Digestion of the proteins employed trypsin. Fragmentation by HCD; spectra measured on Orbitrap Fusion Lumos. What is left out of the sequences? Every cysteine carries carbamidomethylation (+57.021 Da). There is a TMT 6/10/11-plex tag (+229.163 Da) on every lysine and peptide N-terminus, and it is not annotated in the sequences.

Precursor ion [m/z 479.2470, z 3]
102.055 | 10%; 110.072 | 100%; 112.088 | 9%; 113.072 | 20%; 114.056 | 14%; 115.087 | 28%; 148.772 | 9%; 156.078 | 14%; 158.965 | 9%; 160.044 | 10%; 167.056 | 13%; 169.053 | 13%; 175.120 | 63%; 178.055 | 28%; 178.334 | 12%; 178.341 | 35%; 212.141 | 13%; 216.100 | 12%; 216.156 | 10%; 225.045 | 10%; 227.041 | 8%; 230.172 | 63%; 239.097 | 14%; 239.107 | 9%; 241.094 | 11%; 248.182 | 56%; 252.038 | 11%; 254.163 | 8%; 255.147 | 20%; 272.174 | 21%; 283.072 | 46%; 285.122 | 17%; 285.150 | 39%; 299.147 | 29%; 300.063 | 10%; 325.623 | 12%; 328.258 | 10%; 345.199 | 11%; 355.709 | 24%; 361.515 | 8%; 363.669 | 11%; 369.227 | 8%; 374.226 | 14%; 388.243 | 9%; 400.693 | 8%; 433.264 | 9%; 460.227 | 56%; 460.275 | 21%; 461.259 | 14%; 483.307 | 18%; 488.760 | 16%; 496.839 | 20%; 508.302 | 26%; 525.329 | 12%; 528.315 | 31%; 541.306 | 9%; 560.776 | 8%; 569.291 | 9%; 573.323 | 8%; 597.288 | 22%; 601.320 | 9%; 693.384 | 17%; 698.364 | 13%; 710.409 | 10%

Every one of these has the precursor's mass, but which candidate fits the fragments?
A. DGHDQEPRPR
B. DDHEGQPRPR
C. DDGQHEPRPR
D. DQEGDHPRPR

Answer: B

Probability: 0.99
Fragment ions:
y1 175.120
y2 272.174
y4 525.329
y6 710.409
y6 2+ 355.709
y8 2+ 488.760
b1 345.199
b2 460.227
b3 597.288
b3 2+ 299.147
b4 2+ 363.669
y2-H2O 254.163
y2-NH3 255.147
y4-NH3 508.302
y6-NH3 693.384
a3 569.291
immonium E 102.055
immonium H 110.072
immonium R-NH3 112.088
cleaved tag 230.172